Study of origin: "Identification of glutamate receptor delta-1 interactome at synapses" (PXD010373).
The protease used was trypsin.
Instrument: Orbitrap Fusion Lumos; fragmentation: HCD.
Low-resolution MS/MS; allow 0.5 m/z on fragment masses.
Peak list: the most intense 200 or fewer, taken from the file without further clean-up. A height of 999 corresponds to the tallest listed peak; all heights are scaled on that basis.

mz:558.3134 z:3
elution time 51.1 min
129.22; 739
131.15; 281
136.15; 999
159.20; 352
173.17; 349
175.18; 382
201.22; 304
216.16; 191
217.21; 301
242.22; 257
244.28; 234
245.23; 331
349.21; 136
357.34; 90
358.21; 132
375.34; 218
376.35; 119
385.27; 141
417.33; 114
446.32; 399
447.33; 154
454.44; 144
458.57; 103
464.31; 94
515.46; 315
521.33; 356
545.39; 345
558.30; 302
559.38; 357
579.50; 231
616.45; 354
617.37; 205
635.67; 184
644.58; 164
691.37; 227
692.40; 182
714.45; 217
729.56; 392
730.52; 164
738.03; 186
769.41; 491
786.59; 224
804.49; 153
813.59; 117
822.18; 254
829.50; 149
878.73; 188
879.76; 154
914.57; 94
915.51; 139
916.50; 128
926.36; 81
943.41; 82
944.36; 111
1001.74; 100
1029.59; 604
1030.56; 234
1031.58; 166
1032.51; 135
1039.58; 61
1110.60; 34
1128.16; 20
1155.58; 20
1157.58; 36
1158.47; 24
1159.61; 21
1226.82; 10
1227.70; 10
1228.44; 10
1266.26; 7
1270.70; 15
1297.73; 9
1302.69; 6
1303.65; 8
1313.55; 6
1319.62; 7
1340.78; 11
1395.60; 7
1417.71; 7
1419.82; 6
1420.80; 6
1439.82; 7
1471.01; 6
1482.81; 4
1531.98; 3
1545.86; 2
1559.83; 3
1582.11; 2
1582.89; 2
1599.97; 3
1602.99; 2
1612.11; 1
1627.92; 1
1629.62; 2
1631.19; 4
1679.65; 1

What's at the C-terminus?
That is arginine (R).

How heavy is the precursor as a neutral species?
(m/z − 1.00728) × 3 = 1671.918 Da.

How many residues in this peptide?
Residue count: 16.

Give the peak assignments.
175.18 → y1 +R
464.31 → y4 +AMS
521.33 → y5 +G
691.37 → y7 +GL
804.49 → y8 +L
1029.59 → y10 +PQ
515.46 → y10^2
1157.58 → y11 +K
579.50 → y11^2
159.20 → b2 +SA
1039.58 → b10
244.28 → y2-H2O
446.32 → y4-H2O
914.57 → y9-H2O
915.51 → y9-NH3
385.27 → b4-H2O
131.15 → a2
375.34 → a4 or y3-H2O
616.45 → a6 or y6-H2O
447.33 → y4-H2O+i
1030.56 → y10+i
1158.47 → y11+i

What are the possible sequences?
SAMLLKPQLGLGAMSR [0.99]

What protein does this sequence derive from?
Microtubule-associated tumor suppressor candidate 2 homolog (Mtus2, Q3UHD3), residues 747 to 762.

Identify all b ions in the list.
b2 and b10.

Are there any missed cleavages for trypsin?
No missed sites.

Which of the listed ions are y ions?
y1, y4, y5, y7, y8, y10 and y11.